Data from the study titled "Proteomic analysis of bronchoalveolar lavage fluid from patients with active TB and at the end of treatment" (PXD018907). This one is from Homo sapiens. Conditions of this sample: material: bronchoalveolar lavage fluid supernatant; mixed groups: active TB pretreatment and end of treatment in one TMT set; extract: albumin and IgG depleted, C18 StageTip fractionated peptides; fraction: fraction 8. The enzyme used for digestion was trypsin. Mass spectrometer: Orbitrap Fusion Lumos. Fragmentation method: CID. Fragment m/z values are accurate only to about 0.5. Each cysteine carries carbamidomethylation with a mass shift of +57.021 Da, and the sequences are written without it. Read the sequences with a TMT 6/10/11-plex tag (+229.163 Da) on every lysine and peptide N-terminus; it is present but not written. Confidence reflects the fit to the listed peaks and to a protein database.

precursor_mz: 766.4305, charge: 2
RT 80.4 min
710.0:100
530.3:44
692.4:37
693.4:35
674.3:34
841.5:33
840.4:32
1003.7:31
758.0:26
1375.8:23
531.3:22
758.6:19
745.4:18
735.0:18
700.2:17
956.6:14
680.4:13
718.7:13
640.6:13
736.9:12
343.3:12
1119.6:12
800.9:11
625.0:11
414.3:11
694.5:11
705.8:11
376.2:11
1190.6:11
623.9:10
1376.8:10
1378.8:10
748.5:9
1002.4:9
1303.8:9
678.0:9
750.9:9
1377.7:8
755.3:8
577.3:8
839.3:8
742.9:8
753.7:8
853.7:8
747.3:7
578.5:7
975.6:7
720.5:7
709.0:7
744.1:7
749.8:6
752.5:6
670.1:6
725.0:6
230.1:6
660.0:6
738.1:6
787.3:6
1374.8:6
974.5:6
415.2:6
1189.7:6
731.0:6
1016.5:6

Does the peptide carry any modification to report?
No modification to report.

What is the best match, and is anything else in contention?
#1 LAYDFYPGK [0.99]

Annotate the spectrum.
343.3 [b1], 376.2 [y1], 414.3 [b2], 530.3 [y3], 577.3 [b3], 674.3 [b4-H2O], 692.4 [b4], 693.4 [y4], 694.5 [y4 isotope], 840.4 [y5], 974.5 [a6], 1002.4 [b6], 1189.7 [y8]

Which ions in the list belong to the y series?
y1, y3, y4, y5 and y8.